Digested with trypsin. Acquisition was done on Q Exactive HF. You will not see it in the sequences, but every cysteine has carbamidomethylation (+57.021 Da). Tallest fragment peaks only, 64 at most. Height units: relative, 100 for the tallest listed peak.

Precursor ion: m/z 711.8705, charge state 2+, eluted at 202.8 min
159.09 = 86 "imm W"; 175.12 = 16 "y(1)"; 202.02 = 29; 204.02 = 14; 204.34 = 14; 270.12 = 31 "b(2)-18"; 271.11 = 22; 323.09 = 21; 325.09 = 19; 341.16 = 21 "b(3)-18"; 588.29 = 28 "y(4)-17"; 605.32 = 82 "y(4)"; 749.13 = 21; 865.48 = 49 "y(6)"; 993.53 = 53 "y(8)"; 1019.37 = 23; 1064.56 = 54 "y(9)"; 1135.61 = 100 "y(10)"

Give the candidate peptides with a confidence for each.
WTAAGAFLPWFR
Probability: 99%
Other contenders: nothing close